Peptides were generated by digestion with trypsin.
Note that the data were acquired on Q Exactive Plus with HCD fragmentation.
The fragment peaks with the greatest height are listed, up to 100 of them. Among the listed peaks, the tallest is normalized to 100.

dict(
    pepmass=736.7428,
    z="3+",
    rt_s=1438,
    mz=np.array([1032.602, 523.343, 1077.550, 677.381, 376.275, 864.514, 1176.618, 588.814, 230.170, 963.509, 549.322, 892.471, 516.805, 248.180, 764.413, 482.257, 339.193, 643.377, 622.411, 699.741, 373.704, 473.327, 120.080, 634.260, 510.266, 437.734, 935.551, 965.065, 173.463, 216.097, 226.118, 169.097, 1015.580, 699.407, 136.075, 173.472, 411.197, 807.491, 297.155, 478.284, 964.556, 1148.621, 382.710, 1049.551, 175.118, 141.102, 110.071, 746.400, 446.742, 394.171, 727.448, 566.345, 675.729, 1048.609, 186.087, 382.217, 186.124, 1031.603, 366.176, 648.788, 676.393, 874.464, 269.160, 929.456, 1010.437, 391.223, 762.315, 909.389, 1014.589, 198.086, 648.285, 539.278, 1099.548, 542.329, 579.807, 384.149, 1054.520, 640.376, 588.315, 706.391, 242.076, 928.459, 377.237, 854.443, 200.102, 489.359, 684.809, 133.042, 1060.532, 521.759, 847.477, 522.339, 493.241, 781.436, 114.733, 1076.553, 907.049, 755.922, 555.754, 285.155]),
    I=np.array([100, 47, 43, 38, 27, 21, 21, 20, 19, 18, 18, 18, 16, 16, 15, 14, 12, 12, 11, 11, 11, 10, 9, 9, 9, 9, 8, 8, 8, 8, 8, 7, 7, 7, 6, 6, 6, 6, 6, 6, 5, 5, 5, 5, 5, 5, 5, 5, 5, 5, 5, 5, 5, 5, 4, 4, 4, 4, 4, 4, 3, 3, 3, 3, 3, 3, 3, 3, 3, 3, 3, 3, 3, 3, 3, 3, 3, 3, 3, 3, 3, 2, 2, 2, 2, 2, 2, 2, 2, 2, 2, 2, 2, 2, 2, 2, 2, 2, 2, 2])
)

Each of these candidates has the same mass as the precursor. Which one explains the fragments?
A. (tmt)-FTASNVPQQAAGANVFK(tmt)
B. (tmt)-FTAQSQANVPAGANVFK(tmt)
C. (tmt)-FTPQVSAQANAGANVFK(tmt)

Option B: (tmt)-FTAQSQANVPAGANVFK(tmt).

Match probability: 99%
Fragment matches:
mz,ion
120.08,imm(F)
141.10,int PA-CO
169.10,int PA
186.09,int AN
198.09,int QS-H2O
200.10,int AQ
216.10,int QS
226.12,int PAG
230.17,cleaved tag
285.16,int ANV
297.16,int PAGA
376.28,y1
377.24,b1
411.20,int PAGAN
478.28,b2
510.27,int PAGANV
516.81,y8^2
523.34,y2
549.32,b3
622.41,y3
677.38,b4
746.40,b5-H2O
764.41,b5
807.49,y5
847.48,y6-NH3
864.51,y6
874.46,b6-H2O
892.47,b6
935.55,y7
963.51,b7
1015.58,y8-NH3
1032.60,y8
1049.55,a8
1060.53,b8-NH3
1077.55,b8
1148.62,a9
1176.62,b9